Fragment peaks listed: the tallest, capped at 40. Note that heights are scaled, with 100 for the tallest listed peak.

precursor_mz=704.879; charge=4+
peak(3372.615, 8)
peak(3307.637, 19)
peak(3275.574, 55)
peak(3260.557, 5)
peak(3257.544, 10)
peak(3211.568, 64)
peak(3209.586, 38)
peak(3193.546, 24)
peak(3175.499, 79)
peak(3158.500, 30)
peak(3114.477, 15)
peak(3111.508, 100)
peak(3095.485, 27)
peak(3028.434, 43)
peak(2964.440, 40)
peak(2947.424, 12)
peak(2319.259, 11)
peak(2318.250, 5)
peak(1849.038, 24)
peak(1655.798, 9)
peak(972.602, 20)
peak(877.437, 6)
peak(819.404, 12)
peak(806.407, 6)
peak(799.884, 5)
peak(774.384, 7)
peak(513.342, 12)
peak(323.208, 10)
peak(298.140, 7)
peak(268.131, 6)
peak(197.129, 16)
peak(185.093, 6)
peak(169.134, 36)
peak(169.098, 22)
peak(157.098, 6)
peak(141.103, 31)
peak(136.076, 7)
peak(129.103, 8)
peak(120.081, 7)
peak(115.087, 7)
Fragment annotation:
- 115.087: a2
- 129.103: y1-18
- 513.342: y5
- 972.602: y9
- 1849.038: y18
- 2318.250: y23
- 2319.259: y23 13C
Sequences that fit:
  AAPSTAPAEATPPKPGEAEAPPKHPGVLK: 0.60
Observed mass: 2815.487 Da

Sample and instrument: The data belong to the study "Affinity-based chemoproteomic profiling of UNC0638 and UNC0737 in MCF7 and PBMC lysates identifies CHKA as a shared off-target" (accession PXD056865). This one is from Homo sapiens. Affinity-based chemoproteomics was used to find protein targets of the G9a/GLP inhibitor UNC0638 and its inactive control UNC0737. A biotinylated UNC0638 analogue on streptavidin beads enriched binders from MCF7 or PBMC lysates pre-incubated with DMSO, UNC0638 or UNC0737 as competitors. The sample: strain: MCF7; material: whole cell lysate; extract: affinity pull-down on immobilised UNC0965 (biotinylated UNC0638). Protease used: trypsin. Instrument: Q Exactive. Note that fragments of known charge are reported as if singly charged.